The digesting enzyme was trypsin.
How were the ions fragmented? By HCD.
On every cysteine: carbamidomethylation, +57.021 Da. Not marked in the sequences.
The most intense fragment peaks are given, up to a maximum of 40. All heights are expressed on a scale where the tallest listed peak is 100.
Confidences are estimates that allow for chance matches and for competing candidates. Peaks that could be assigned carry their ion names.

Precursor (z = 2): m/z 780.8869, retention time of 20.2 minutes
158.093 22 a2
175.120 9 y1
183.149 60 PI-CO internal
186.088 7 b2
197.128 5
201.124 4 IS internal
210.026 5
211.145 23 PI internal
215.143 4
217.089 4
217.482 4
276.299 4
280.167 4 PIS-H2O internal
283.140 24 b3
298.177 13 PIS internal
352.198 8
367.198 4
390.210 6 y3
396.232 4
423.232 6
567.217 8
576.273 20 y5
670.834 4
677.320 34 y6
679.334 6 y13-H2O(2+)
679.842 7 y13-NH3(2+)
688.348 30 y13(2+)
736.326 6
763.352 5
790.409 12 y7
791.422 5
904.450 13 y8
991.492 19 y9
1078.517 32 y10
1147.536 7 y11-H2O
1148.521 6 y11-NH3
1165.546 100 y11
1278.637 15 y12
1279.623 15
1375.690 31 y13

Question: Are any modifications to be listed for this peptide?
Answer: No, none.

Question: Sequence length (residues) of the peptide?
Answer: Number of residues: 15.

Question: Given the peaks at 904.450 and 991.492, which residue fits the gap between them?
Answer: For a gap of 87.042, the match is serine (S), with residue mass 87.032.

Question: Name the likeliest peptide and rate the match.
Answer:
1. NAPISSSNLTGENTR [0.99]

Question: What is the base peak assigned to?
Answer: That's y11 at m/z 1165.546, in other words the last 11 residues (SSSNLTGENTR), charge 1+.

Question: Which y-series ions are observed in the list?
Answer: y1, y3, y5, y6, y7, y8, y9, y10, y11, y12 and y13.

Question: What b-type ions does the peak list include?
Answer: b2 and b3.